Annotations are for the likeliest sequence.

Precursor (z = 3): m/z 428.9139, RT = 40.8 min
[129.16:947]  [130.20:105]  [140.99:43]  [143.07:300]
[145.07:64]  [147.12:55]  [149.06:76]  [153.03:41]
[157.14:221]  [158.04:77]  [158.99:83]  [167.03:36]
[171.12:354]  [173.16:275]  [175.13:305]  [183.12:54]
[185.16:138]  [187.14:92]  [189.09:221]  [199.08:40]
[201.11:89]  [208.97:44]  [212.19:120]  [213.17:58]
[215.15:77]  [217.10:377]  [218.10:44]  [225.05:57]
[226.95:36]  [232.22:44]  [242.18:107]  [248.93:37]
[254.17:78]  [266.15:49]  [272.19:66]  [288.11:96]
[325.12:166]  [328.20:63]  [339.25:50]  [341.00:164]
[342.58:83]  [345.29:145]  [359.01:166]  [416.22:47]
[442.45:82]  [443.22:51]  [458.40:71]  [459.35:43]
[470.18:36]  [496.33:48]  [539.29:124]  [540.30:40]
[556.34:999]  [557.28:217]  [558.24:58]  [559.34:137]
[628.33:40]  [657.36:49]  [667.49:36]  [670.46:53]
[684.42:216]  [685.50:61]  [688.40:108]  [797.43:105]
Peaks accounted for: 175.13 -> y1 +R; 232.22 -> y2 +G; 345.29 -> y3 +L; 173.16 -> y3(2+); 556.34 -> y5 +PN; 684.42 -> y6 +K; 342.58 -> y6(2+); 797.43 -> y7 +L; 217.10 -> b2 +TD; 288.11 -> b3 +A; 157.14 -> y1-H2O; 215.15 -> y2-NH3; 328.20 -> y3-NH3; 539.29 -> y5-NH3; 199.08 -> b2-H2O; 189.09 -> a2; 540.30 -> y5-NH3 13C; 557.28 -> y5 13C; 685.50 -> y6 13C
Best candidate: TDALSLKPNLGR, secure, 99%
Formula: C55H97N17O18
Intensity explained: 44%
Cleavages seen: 8 of 11
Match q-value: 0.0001
Measured neutral mass: 1283.720 Da

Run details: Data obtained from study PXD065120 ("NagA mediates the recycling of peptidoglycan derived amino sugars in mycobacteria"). Sample origin: Mycolicibacterium smegmatis. Sample details: material: whole cells; medium: Middlebrook 7H9; time: mid-exponential phase (OD600 0.8); genotype: wild type. Protease for the digest: trypsin. The instrument used was Orbitrap Fusion. Fragment m/z values are accurate only to about 0.5.